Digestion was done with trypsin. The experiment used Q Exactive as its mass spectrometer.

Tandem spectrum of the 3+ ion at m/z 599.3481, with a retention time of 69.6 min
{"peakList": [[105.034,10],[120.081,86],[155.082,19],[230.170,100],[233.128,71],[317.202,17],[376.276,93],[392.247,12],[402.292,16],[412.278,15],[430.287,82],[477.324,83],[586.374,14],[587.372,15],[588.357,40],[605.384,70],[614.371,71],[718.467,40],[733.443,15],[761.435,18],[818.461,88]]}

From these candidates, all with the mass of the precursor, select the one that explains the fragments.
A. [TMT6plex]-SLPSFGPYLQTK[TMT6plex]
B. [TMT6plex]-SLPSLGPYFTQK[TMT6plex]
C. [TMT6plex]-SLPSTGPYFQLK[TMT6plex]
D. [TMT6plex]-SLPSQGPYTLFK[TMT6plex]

A - [TMT6plex]-SLPSFGPYLQTK[TMT6plex].

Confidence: 0.99
Annotation:
immonium F 120.081
internal GP 155.082
intact tag 230.170
b1+ 317.202
y1+ 376.276
a2+ 402.292
b2-H2O+ 412.278
b2+ 430.287
y2+ 477.324
a4+ 586.374
y3-H2O+ 587.372
y3-NH3+ 588.357
y3+ 605.384
b4+ 614.371
y4+ 718.467
a5+ 733.443
b5+ 761.435
b6+ 818.461